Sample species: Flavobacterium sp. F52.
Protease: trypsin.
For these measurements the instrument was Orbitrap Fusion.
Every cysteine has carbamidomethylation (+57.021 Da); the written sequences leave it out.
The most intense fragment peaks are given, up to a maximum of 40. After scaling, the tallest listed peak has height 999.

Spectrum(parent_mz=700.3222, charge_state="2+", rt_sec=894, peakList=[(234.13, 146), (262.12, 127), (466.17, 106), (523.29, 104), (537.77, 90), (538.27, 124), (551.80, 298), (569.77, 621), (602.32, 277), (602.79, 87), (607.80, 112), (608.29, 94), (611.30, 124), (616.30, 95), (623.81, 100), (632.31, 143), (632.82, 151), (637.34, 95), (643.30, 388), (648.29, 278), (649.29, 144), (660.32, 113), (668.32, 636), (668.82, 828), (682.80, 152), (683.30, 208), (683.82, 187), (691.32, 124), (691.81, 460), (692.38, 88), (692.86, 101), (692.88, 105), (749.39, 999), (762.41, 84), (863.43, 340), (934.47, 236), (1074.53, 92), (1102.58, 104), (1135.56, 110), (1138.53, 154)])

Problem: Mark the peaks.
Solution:
ion	m/z
b2+	262.12
b4+	466.17
y4+	523.29
y10-CH4SO++	537.77
y10++	569.77
y11-CH4SO++	611.30
y11++	643.30
parent-CH4SO++	668.32
parent-CH4SO++ isotope	668.82
parent-H2O++	691.32
parent-NH3++	691.81
y6+	749.39
y7+	863.43
y8+	934.47
y10-CH4SO+	1074.53
y10+	1138.53

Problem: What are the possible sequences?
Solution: NFGM[Oxidation]ANPEGYRK (0.99)

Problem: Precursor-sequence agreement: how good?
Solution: Calculation gives m/z 700.3248, hence an error of -3.7 ppm.

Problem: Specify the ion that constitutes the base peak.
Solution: Peak m/z 749.39 -> y6+: the last 6 residues (PEGYRK), charge 1+.

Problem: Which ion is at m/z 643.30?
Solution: m/z 643.30 is y11++: the last 11 residues (FGMANPEGYRK), charge 2+.

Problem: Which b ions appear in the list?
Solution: b2 and b4.